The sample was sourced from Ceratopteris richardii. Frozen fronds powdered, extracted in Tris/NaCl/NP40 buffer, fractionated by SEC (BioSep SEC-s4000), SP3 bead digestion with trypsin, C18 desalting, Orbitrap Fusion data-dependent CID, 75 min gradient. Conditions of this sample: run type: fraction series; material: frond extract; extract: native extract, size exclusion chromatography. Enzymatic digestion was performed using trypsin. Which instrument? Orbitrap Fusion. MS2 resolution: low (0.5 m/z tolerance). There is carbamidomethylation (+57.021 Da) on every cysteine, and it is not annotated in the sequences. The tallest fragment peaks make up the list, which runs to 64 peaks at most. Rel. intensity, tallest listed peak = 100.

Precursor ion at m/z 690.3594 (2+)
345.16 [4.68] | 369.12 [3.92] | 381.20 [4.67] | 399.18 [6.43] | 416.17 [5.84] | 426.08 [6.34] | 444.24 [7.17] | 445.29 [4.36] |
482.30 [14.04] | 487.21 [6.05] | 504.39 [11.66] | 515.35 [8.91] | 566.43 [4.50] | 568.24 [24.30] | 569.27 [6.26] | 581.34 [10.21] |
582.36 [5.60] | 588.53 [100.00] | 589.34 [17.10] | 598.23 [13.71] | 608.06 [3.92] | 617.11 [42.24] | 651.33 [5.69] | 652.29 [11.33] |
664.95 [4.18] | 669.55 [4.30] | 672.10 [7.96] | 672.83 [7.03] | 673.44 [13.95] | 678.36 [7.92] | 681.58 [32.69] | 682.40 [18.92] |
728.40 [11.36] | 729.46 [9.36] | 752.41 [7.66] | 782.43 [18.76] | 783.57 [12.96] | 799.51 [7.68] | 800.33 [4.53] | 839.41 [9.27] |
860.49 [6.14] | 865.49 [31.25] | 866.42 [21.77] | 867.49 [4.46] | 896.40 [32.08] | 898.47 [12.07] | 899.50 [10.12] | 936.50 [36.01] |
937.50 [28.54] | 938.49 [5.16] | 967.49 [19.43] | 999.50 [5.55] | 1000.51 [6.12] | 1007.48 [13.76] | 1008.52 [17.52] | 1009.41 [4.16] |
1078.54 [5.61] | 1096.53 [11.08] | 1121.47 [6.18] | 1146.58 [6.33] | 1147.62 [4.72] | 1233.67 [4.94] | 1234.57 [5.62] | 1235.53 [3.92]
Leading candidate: FGPAAAHFVTFSK [confident, 99%]
Elemental formula: C67H94N16O16
Precursor error: +0.6 ppm
Cleavages seen: 12 of 12
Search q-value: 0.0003
Protein match: Bet v I/Major latex protein domain-containing protein (KP509_01G126000, A0A8T2VKQ7)
Protein's organism: Ceratopteris richardii
Residues the ladder does not order: none
What each peak is: 381.20 y3, 482.30 y4, 581.34 y5, 728.40 y6, 865.49 y7, 936.50 y8, 1007.48 y9, 504.39 y9++, 1078.54 y10, 588.53 y11++, 617.11 y12++, 444.24 b5, 515.35 b6, 652.29 b7, 799.51 b8, 898.47 b9, 999.50 b10, 1146.58 b11, 1233.67 b12, 345.16 a4, 416.17 a5, 681.58 p-H2O++, 800.33 b8 isotope, 866.42 y7 isotope, 1147.62 b11 isotope